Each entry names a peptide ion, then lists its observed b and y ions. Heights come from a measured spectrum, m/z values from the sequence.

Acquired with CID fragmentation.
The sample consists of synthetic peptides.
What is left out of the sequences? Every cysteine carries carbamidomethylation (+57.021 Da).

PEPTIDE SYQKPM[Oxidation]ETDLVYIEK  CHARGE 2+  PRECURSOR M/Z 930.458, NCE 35
(276.155, 1) [y2]
(379.161, 6) [b3]
(389.239, 5) [y3]
(440.245, 1) [y7^2]
(491.221, 1) [b8^2]
(507.256, 3) [b4]
(552.303, 17) [y4]
(555.290, 1) [y9^2]
(604.309, 2) [b5]
(605.276, 2) [b10^2]
(628.808, 1) [y10^2]
(651.371, 5) [y5]
(654.811, 2) [b11^2]
(677.334, 6) [y11^2]
(736.342, 3) [b12^2]
(741.381, 30) [y12^2]
(751.344, 2) [b6]
(764.455, 19) [y6]
(792.884, 1) [b13^2]
(805.411, 7) [y13^2]
(857.406, 2) [b14^2]
(879.482, 3) [y7]
(880.387, 5) [b7]
(886.942, 3) [y14^2]
(980.530, 6) [y8]
(981.435, 5) [b8]
(1096.462, 13) [b9]
(1109.573, 3) [y9]
(1209.546, 3) [b10]
(1256.608, 2) [y10]
(1308.614, 15) [b11]
(1353.661, 100) [y11]
(1471.677, 8) [b12]
(1481.756, 5) [y12]
(1584.761, 7) [b13]
(1609.814, 1) [y13]
(1713.804, 3) [b14]

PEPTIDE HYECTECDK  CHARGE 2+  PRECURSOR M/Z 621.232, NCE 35
(262.140, 8) [y2]
(276.110, 5) [y4^2]
(295.605, 5) [b4^2]
(301.130, 46) [b2]
(326.634, 1) [y5^2]
(346.129, 2) [b5^2]
(422.170, 26) [y3]
(430.172, 10) [b3]
(471.171, 8) [y7^2]
(490.665, 9) [b7^2]
(548.179, 17) [b8^2]
(552.702, 19) [y8^2]
(590.203, 29) [b4]
(652.261, 11) [y5]
(691.250, 5) [b5]
(812.291, 34) [y6]
(820.293, 18) [b6]
(941.334, 100) [y7]
(980.324, 9) [b7]
(1095.351, 29) [b8]
(1104.397, 37) [y8]

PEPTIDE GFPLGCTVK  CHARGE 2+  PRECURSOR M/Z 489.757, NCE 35
(147.113, 1) [y1]
(205.097, 2) [b2]
(246.181, 1) [y2]
(254.133, 1) [y4^2]
(302.150, 1) [b3]
(339.186, 1) [y6^2]
(347.229, 1) [y3]
(387.713, 100) [y7^2]
(415.234, 2) [b4]
(461.247, 1) [y8^2]
(472.255, 2) [b5]
(507.260, 1) [y4]
(564.281, 4) [y5]
(632.286, 1) [b6]
(677.365, 2) [y6]
(733.334, 1) [b7]
(774.418, 11) [y7]
(832.402, 1) [b8]
(921.486, 1) [y8]